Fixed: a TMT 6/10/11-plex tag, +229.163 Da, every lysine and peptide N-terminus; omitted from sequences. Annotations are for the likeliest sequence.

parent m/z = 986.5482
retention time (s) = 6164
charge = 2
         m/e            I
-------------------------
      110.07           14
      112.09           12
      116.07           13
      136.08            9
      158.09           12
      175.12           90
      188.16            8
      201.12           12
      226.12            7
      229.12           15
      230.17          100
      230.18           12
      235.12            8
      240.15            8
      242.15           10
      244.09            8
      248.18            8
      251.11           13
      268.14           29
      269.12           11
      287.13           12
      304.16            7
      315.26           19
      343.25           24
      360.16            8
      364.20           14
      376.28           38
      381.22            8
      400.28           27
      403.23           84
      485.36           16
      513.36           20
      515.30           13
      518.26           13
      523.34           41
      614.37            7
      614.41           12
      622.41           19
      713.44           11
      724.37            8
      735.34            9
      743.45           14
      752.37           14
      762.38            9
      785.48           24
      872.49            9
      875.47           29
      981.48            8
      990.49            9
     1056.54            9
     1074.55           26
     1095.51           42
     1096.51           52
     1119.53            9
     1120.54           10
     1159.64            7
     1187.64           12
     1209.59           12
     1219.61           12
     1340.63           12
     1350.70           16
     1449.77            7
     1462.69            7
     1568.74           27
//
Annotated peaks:
m/z 376.28: y1
m/z 523.34: y2
m/z 622.41: y3
m/z 785.48: y4
m/z 343.25: b1
m/z 400.28: b2
m/z 513.36: b3
m/z 614.41: b4
m/z 743.45: b5
m/z 872.49: b6
m/z 1074.55: b8
m/z 1187.64: b9
m/z 1350.70: b10
m/z 1449.77: b11
m/z 1056.54: b8-18
m/z 315.26: a1
m/z 485.36: a3
m/z 1159.64: a9
m/z 136.08: immonium Y
m/z 230.17: whole tag
Sequence: LGLTEEDSIYVFK
Confidence in the match: very high, 99%
PTMs: only the fixed ones
Molecular formula: C86[13C]8H148N16[15N]2O27
Theoretical neutral mass: 1971.0970 Da
Precursor mass error: -7.7 ppm
Backbone bonds with an ion: 11 of 12
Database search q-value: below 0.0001
Source protein: Calsequestrin (CASQ1, A0A9L0SWM0)
Position in protein: 121-133
Species: Equus caballus
Order not shown by the fragments: D7-S8

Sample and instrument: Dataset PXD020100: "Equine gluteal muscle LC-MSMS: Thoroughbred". Organism of origin: Equus caballus. The study asks which muscle proteins and pathways underlie susceptibility to recurrent exertional rhabdomyolysis in Thoroughbred racehorses. Gluteus medius biopsies from race-trained mares taken after exercise were compared between healthy controls and RER-susceptible horses (between episodes) by TMT-labelled quantitative proteomics; dantrolene-treated susceptible horses were studied by RNA-seq. The single deposited run is a merged TMT11 multiplex containing all samples. Recorded for this sample: strain: Thoroughbred; material: gluteus medius muscle; mixed groups: 5 RER-susceptible and 5 control horses in one TMT11 multiplex. Digestion protease: trypsin. Instrument used: Q Exactive HF.